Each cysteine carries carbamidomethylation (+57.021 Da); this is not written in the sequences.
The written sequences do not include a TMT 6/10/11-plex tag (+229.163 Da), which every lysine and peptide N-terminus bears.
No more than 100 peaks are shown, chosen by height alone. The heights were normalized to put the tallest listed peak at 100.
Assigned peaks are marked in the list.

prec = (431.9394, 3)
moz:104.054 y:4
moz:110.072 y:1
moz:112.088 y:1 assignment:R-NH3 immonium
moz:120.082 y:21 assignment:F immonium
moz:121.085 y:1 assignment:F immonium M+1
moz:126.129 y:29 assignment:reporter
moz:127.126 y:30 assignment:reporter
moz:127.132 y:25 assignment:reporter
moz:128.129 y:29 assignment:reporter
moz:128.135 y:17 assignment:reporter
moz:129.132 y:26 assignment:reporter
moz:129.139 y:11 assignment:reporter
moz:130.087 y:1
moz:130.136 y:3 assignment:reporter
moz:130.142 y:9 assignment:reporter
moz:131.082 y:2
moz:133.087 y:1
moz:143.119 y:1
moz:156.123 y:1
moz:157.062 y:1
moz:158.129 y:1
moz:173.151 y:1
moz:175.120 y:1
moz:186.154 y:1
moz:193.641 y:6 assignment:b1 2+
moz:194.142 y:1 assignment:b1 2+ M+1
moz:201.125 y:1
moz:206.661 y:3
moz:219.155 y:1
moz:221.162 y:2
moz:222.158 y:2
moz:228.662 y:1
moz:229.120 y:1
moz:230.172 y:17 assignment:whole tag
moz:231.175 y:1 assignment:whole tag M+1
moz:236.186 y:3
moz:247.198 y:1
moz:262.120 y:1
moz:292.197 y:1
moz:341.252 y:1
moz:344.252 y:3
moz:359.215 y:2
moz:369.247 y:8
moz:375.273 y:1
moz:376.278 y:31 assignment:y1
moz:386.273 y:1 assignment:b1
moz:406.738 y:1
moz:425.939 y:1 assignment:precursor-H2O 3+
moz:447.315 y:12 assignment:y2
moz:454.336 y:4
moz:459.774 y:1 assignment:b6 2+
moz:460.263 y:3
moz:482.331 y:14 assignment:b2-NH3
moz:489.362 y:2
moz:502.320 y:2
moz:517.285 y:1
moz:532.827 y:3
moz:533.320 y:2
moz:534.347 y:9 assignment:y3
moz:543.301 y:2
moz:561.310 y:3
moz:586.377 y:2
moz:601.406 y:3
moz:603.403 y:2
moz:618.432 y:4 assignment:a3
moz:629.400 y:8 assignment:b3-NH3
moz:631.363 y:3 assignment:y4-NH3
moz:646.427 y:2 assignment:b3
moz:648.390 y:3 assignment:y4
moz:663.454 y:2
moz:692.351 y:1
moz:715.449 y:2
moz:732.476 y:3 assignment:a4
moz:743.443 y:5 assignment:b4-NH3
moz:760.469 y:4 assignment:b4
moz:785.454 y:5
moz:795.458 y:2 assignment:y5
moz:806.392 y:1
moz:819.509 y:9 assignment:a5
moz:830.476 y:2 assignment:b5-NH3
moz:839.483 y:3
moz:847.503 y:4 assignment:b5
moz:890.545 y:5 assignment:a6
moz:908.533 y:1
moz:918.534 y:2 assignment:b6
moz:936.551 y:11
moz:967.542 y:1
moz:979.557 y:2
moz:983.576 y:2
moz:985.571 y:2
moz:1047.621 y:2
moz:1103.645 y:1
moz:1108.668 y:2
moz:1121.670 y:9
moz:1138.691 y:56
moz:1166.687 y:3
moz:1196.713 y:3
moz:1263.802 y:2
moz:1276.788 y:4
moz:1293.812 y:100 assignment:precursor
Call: RLFNSAK
ID confidence: 99%
Modified residues: only the fixed ones | Formula: C53[13C]8H102N14[15N]2O14 | Precursor mass error: -0.5 ppm | Explained intensity: 70% | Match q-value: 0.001 | Protein match: Branched-chain-amino-acid aminotransferase (ilvE, Q0KE61) | Residues: 61-67

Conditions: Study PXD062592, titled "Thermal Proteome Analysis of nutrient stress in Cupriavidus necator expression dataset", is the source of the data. Derived from Cupriavidus necator H16. Conditions of this sample: strain: H16; material: cells. Enzyme: trypsin. The instrument in this experiment was Q Exactive. The software merged each recognised isotope cluster into one peak at charge 1.